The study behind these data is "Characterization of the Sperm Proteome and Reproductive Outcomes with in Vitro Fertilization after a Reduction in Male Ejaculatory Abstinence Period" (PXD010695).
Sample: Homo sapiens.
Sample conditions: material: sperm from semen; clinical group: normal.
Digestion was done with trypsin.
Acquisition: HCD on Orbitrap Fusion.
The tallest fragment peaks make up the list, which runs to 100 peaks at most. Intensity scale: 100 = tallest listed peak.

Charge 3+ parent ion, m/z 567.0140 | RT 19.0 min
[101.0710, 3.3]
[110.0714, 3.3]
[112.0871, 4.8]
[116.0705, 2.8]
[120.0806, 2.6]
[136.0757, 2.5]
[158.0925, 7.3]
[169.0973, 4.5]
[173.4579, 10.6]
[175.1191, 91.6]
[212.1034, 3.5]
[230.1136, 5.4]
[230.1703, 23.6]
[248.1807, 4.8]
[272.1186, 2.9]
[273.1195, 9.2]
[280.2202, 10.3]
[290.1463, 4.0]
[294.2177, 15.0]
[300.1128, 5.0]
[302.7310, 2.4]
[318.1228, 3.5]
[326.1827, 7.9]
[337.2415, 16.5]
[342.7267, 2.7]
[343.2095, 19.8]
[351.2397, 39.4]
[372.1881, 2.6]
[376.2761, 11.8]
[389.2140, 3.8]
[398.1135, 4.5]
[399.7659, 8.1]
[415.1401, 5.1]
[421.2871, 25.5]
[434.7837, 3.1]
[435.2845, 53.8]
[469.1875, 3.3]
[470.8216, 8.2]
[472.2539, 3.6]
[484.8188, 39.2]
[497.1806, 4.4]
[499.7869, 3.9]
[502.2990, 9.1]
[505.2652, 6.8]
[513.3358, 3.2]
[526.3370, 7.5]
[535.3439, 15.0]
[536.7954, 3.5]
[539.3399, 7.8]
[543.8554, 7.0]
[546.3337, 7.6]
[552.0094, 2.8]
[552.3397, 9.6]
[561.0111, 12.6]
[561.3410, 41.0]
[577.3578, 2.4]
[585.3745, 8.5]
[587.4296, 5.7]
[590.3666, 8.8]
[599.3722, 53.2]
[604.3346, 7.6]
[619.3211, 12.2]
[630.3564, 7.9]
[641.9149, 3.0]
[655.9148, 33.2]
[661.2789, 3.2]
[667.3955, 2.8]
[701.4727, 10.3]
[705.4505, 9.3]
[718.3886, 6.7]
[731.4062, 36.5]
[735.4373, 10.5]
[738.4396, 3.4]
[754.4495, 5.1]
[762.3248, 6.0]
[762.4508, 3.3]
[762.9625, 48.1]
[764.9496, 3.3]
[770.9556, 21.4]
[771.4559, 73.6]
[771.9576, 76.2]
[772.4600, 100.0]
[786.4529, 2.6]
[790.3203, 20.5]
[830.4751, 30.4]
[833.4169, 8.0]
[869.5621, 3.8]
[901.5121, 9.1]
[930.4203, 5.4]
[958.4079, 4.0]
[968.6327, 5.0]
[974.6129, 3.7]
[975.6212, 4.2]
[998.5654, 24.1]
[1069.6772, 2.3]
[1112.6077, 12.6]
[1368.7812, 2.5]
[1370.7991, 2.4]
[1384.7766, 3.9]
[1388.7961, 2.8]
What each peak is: 101.0710 imm(Q) | 112.0871 imm(R-NH3) | 158.0925 y1-NH3 | 169.0973 PA internal | 175.1191 y1 | 212.1034 NP internal | 230.1136 TQ internal | 230.1703 cleaved tag | 273.1195 y2-NH3 | 290.1463 y2 | 294.2177 b1++ | 342.7267 b2-NH3++ | 351.2397 b2++ | 372.1881 y3-NH3 | 389.2140 y3 | 399.7659 b3++ | 435.2845 b4++ | 484.8188 b5++ | 499.7869 y9++ | 502.2990 y4 | 526.3370 b6-H2O++ | 535.3439 b6++ | 561.0111 precursor-H2O+++ | 561.3410 precursor-NH3+++ | 587.4296 b1 | 590.3666 b7-H2O++ | 599.3722 b7++ | 630.3564 y5 | 655.9148 b8++ | 701.4727 b2 | 705.4505 b9++ | 731.4062 y6 | 754.4495 b10-NH3++ | 762.9625 b10++ | 830.4751 y7 | 869.5621 b4 | 901.5121 y8 | 968.6327 b5 | 998.5654 y9 | 1069.6772 b6 | 1112.6077 y10
Likeliest peptide: [+229.1629]-K[+229.1629]NPAVTQLVDR
Conf.: confident, 99%
Modifications: a TMT 6/10/11-plex tag on the N-terminus and a TMT 6/10/11-plex tag on K1
Molecular formula: C69[13C]8H133N19[15N]2O21
Mass error: +0.5 ppm
Share of listed intensity explained: 54%
Cleavages seen: 10 of 10
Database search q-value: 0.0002
Taxon: Homo sapiens
Observed mass: 1698.020 Da